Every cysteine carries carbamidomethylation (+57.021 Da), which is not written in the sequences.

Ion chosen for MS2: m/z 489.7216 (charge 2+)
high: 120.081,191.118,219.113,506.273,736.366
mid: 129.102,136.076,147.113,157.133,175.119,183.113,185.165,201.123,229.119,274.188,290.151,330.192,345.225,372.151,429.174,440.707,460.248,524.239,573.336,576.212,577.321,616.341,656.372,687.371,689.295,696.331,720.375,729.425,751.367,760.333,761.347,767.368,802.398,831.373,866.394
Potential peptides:
  FAALM(ox)GHSE (99%)
Modifications: oxidation on M5
Molecular formula: C42H63N11O14S
Theoretical neutral mass: 977.4277 Da
Precursor error: +1.0 ppm
Matched intensity: 39%
From protein: Adenosine deaminase (add, P63907)
Protein positions: 357-365
Organism: Mycobacterium tuberculosis
Residues the ladder does not order: F1-A2, H7-S8
Peaks accounted for: immonium F at 120.08, a2 at 191.12, b2 at 219.11, b3 at 290.15, y3 at 372.15, y4 at 429.17, y5 at 576.21, y6 at 689.30, y7-64 at 696.33, y7 at 760.33, y8-64 at 767.37, b8 at 831.37

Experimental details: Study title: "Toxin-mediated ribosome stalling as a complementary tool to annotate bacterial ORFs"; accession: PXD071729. organism=Mycobacterium tuberculosis H37Rv. Proteolysis was carried out with trypsin. These spectra were measured on Orbitrap Eclipse.